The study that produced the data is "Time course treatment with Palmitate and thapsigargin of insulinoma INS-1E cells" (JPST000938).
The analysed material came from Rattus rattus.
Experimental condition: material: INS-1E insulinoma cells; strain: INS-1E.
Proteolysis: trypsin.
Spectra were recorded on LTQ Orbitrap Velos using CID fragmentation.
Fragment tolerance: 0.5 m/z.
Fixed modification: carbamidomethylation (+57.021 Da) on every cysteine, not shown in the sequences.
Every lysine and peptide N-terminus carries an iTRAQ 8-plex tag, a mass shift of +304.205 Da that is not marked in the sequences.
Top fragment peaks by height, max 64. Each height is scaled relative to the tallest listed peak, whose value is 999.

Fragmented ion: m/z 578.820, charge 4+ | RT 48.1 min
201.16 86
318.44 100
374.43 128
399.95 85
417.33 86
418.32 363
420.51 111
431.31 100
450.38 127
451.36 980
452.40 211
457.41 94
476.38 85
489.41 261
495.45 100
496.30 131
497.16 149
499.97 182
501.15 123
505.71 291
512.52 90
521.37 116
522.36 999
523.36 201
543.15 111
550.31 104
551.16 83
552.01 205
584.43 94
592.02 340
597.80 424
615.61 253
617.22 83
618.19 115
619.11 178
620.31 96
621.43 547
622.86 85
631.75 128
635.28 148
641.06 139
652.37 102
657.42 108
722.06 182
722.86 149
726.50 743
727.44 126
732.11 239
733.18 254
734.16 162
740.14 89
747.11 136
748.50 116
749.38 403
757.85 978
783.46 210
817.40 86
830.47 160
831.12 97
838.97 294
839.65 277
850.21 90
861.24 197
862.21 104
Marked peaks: 451.36 [y1 +K] | 522.36 [y2 +A] | 399.95 [y4^2+ +YI] | 726.50 [y10^2+] | 783.46 [y11^2+ +N] | 418.32 [b1 +L] | 489.41 [b2 +A] | 757.85 [b11^2+] | 452.40 [y1 M+1] | 523.36 [y2 M+1]
Proposed sequence: LAEENPDLQEAYIAK
Estimated confidence: 0.99
Could also be: none found
PTMs: only the fixed ones; Chemical formula: C89[13C]14H166N24[15N]2O33; Bonds covered: 7 of 14; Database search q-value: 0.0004; Precursor neutral mass: 2311.251 Da